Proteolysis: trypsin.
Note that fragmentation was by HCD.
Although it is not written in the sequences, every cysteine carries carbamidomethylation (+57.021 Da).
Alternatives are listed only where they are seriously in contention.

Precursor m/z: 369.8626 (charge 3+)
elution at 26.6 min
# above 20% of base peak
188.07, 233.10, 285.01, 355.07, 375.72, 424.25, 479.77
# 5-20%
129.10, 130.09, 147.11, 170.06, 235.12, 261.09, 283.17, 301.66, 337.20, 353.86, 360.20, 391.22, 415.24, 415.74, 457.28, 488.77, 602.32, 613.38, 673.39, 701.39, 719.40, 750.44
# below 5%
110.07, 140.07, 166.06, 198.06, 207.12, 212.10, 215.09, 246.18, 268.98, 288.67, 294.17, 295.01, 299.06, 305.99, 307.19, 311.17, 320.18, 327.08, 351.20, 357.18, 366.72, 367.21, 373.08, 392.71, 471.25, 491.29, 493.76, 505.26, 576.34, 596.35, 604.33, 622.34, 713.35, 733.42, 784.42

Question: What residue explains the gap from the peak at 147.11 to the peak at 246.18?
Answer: The step is 99.07; valine (V) has residue mass 99.07 and matches it.

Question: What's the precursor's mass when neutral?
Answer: 1106.566 Da, i.e. (m/z − 1.00728) × 3.

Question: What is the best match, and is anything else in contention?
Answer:
1) MEPHRPNVK 99%

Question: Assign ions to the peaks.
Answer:
- 110.07: imm. H
- 129.10: y1-18
- 130.09: y1-17
- 147.11: y1
- 207.12: int PH-28
- 212.10: int PN
- 233.10: a2
- 235.12: int PH
- 246.18: y2
- 261.09: b2
- 283.17: y7(3+)
- 294.17: int HR
- 307.19: y5(2+)
- 311.17: int PNV
- 367.21: y6-17(2+)
- 375.72: y6(2+)
- 391.22: int PHR
- 415.74: y7-17(2+)
- 424.25: y7(2+)
- 457.28: y4
- 479.77: y8-18(2+)
- 488.77: y8(2+)
- 505.26: int HRPN
- 596.35: y5-17
- 602.32: int PHRPN
- 613.38: y5
- 701.39: int PHRPNV
- 750.44: y6